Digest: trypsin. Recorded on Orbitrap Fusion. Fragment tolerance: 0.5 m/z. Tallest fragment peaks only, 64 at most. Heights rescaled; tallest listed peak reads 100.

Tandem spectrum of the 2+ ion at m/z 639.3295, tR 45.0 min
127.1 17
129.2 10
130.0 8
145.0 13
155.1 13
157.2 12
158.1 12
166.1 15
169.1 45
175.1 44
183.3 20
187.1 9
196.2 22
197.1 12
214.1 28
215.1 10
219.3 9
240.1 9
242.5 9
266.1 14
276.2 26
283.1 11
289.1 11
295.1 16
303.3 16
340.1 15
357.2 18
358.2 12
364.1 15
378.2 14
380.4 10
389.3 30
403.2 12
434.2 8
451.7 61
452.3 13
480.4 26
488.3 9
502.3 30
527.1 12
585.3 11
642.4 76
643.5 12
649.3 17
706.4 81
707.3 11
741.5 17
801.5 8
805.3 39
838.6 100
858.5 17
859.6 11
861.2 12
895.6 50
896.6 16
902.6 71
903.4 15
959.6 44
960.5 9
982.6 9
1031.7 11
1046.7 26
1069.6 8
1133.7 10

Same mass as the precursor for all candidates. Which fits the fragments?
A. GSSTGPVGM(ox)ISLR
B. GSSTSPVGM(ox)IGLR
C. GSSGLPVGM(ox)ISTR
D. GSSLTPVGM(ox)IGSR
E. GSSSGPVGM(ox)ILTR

The answer is E, GSSSGPVGM(ox)ILTR. Matches among the b and y ions: 7 for A, 5 for B, 6 for C, 6 for D and 15 for E.

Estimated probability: 99%
Fragment ions:
- 706.4: y6
- 902.6: y8
- 451.7: y8^2
- 959.6: y9
- 175.1: y1
- 805.3: y7
- 389.3: y3
- 502.3: y4
- 214.1: b3-18
- 1046.7: y10
- 480.4: y9^2
- 276.2: y2
- 127.1: b2-18
- 649.3: y5
- 903.4: y8 M+1
- 145.0: b2
- 158.1: y1-17
- 157.2: y1-18
- 707.3: y6 M+1
- 1133.7: y11
- 960.5: y9 M+1